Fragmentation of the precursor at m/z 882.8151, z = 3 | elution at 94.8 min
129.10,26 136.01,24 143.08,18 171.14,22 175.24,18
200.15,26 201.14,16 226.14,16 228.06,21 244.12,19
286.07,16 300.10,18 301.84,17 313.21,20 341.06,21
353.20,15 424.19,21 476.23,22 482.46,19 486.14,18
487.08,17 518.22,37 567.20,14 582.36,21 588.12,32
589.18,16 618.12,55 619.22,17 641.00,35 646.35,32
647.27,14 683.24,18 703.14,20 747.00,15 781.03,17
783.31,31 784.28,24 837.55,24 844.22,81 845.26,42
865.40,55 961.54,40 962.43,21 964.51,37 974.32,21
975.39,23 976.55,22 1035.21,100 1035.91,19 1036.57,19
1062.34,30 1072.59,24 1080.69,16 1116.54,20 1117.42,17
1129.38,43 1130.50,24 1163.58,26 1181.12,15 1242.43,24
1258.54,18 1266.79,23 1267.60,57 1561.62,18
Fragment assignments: 618.12 -> y5+; 844.22 -> y7+ +PE; 1129.38 -> y10+ +GEV; 1242.43 -> y11+ +L; 865.40 -> b8+; 964.51 -> b9+ +V; 518.22 -> b10++ +A; 1163.58 -> b11+ +Q; 582.36 -> b11++; 646.35 -> b12++ +Q; 703.14 -> b13++ +I; 341.06 -> a3+; 619.22 -> y5+ M+1; 845.26 -> y7+ M+1; 1130.50 -> y10+ M+1
Peptide: VLRPQVTAVAQQILGEVPEPQDMK
Match confidence: probable, 90%
Other contenders: none found
Precursor mass error: +0.9 ppm | Neutral mass: 2645.423 Da

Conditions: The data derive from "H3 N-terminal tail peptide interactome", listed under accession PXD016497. Species: Xenopus laevis. Conditions of this sample: material: egg extract; extract: biotinylated H3.3 N-terminal tail peptide pull-down, streptavidin beads. Digested with trypsin. Instrument used: Orbitrap Fusion. Fragmentation used: HCD. MS2 resolution: low (0.5 m/z tolerance).